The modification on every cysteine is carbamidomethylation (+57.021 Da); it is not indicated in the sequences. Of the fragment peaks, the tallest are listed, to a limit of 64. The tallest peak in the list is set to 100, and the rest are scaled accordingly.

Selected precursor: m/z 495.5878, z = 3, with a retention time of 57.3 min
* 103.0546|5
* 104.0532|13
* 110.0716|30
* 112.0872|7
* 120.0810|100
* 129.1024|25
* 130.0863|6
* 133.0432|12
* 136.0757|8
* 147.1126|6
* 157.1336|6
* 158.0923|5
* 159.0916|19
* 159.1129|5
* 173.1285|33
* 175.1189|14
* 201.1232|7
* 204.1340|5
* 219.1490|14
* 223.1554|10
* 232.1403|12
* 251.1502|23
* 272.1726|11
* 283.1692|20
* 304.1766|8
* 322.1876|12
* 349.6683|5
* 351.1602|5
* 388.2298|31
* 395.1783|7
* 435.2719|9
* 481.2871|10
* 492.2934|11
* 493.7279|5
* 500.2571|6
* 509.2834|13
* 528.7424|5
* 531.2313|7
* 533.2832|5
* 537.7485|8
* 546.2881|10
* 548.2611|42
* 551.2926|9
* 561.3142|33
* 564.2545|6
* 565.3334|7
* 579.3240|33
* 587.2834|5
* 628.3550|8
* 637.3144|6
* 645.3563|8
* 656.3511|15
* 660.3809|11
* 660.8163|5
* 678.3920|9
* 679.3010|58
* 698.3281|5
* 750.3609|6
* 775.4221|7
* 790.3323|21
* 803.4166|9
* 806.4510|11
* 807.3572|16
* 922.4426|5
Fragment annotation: 104.0532 [Imm-M]; 110.0716 [Imm-H]; 112.0872 [Imm-R-NH3]; 133.0432 [Imm-C(cam)]; 158.0923 [y1-NH3]; 175.1189 [y1]; 223.1554 [a2]; 232.1403 [y2]; 251.1502 [b2]; 304.1766 [b3-H2O]; 322.1876 [b3]; 388.2298 [y4]; 435.2719 [b4]; 492.2934 [b5]; 531.2313 [y5-NH3]; 548.2611 [y5]; 561.3142 [b6-H2O]; 579.3240 [b6]; 660.3809 [b7-H2O]; 678.3920 [b7]; 679.3010 [y6]; 790.3323 [y7-NH3]; 806.4510 [b8]; 807.3572 [y7]
Likeliest peptide: HLALGSVQMCGVGR (confident)
Calculated monoisotopic mass: 1483.7388 Da; Bonds covered: 11 of 13; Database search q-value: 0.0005; Species: Dicentrarchus labrax

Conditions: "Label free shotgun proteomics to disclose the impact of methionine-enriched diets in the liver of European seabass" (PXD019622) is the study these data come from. Sample organism: Dicentrarchus labrax. Conditions of this sample: material: liver; time: 85 days of feeding. Enzyme: trypsin. MS/MS acquired on Q Exactive.